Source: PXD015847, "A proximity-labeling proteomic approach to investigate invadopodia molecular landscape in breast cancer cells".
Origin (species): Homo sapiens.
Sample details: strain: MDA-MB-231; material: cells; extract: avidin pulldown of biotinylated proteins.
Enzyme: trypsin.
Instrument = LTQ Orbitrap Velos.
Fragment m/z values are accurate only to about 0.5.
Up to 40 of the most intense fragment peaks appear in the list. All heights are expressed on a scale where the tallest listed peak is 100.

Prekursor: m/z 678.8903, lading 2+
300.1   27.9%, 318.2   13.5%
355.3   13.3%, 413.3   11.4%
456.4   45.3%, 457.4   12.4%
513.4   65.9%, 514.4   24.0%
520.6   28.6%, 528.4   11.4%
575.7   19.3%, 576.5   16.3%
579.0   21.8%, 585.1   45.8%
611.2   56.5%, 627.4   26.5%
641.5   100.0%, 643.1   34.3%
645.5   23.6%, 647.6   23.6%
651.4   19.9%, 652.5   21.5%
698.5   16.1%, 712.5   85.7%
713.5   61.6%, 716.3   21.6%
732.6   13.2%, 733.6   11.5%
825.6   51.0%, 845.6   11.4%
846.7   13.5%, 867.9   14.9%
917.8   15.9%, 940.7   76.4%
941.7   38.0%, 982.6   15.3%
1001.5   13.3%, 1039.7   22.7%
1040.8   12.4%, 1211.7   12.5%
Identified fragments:
| m/z | ion |
|---|---|
| 456.4 | y4 |
| 641.5 | y5 +K(cam) |
| 712.5 | y6 +A |
| 825.6 | y7 +L |
| 413.3 | y7²⁺ |
| 940.7 | y8 +D |
| 1039.7 | y9 +V |
| 520.6 | y9²⁺ |
| 585.1 | y10²⁺ +E |
| 318.2 | b3 +TSE |
| 645.5 | b6 +VDL |
| 716.3 | b7 +A |
| 300.1 | b3-H2O |
| 627.4 | b6-H2O |
| 698.5 | b7-H2O |
| 457.4 | y4+i |
| 941.7 | y8+i |
| 1040.8 | y9+i |
Rank 1: TSEVDLAK(cam)PLVK
Estimated confidence: 60%
Not ruled out: TSEVDLAKPLVK(cam) (prob. 5%)